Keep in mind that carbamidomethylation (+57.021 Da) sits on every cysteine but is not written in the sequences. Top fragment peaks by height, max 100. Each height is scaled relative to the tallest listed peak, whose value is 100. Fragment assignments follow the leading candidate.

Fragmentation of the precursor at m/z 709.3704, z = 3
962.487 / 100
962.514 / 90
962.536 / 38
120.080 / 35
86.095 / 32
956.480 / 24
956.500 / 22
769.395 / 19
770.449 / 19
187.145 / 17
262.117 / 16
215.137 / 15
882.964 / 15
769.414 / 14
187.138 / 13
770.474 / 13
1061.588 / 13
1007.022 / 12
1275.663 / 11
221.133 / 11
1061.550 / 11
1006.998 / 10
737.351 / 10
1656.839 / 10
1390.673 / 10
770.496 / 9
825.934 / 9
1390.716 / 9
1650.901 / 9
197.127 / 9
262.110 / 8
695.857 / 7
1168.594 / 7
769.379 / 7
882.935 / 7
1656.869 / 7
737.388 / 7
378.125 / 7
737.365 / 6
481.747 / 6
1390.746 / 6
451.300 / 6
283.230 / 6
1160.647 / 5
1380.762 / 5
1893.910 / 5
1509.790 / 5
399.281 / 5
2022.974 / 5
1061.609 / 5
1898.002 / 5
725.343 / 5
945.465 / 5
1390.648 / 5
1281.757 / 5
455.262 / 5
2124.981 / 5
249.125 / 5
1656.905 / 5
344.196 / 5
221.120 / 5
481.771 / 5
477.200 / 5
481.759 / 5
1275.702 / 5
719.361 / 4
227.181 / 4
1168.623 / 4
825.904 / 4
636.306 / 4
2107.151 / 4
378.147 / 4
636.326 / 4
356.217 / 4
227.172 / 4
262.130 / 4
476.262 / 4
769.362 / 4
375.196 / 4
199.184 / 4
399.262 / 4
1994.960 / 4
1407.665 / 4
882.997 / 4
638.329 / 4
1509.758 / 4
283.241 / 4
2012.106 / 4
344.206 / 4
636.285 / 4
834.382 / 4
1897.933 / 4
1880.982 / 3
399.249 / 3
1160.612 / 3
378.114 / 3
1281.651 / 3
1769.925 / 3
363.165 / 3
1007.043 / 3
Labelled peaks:
- 636.31: y5+
- 737.35: y6+ +T
- 962.51: y8+ +PK
- 481.76: y8++
- 1061.59: y9+ +V
- 1160.65: y10+ +V
- 1275.66: y11+ +D
- 638.33: y11++
- 1390.72: y12+ +D
- 695.86: y12++
- 769.38: y13++ +F
- 825.93: y14++ +L
- 882.94: y15++ +N
- 956.48: y16++ +F
- 1007.00: y17++ +T
- 215.14: b2+ +IT
- 719.36: y6-H2O+
- 945.47: y8-NH3+
- 1994.96: y17-H2O+
- 197.13: b2-H2O+
- 344.20: b3-H2O+
- 737.39: b13-NH3++
- 187.15: a2+
- 363.17: int TFN
- 378.13: int FDD
- 86.10: immonium L/I
- 120.08: immonium F
Best match: ITFNLFDDVVPKTAENFR
Est. probability: 0.99
Alternatives: nothing close
Modifications: none
Monoisotopic mass: 2125.0844 Da
Matched intensity: 37%
From protein: Peptidyl-prolyl cis-trans isomerase (SGL43_04287, A0ABM9H0Y1)
Residues: 19-36
Residues whose order the peaks leave open: P11-K12, A14-R18
Another precursor seems to contribute: LLELFEVIGPEDPRVTAAR (3+, m/z 709.06): b3+ 356.22, y11+ 1168.59, y13+ 1380.76, y14+ 1509.79, y15+ 1656.87

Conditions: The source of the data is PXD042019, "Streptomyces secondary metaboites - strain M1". Sample species: Streptomyces globisporus. Conditions of this sample: strain: M1 (rhizosphere isolate); material: mycelium (intracellular proteins); time: 3 days; extract: tryptic/Lys-C peptides of TCA-precipitated protein. Peptides were produced with trypsin as the protease. Mass spectrometer used: TripleTOF 5600.